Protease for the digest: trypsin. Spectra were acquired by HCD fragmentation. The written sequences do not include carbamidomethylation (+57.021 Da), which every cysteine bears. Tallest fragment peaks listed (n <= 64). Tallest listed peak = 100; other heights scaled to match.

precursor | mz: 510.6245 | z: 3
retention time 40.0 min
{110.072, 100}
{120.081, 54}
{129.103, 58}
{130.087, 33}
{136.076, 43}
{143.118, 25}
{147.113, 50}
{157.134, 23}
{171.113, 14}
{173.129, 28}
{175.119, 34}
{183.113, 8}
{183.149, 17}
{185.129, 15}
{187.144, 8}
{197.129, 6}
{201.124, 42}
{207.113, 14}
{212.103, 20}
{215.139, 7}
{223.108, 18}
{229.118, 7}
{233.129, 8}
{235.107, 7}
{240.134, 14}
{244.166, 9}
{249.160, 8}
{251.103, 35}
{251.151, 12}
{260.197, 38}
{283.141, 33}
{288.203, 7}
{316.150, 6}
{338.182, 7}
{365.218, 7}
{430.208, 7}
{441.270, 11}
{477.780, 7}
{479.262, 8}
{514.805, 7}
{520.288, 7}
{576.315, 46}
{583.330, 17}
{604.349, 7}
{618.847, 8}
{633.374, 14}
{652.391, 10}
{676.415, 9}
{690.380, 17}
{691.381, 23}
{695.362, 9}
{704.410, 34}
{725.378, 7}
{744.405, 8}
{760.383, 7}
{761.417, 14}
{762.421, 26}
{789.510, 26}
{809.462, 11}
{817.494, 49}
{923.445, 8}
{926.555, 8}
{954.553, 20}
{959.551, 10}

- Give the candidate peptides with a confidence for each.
  * RLYSLALHPNAFK, 0.99

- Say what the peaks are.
  147.11 = y1; 365.22 = y3; 183.11 = y3++; 479.26 = y4; 240.13 = y4++; 576.32 = y5; 520.29 = b4; 633.37 = b5; 704.41 = b6; 817.49 = b7; 954.55 = b8; 477.78 = b8++; 583.33 = b10++; 618.85 = b11++; 129.10 = y1-H2O; 130.09 = y1-NH3; 676.42 = a6; 926.56 = a8; 157.13 = int. LA-CO; 173.13 = int. SL-CO; 185.13 = int. LA; 201.12 = int. SL; 212.10 = int. PN; 223.11 = int. YS-CO; 251.10 = int. YS; 251.15 = int. LH; 283.14 = int. PNA; 430.21 = int. PNAF; 110.07 = immonium H; 120.08 = immonium F; 136.08 = immonium Y

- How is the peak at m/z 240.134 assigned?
  The ion y4++ gives the peak at m/z 240.134; it corresponds to the last 4 residues (NAFK), charge 2+.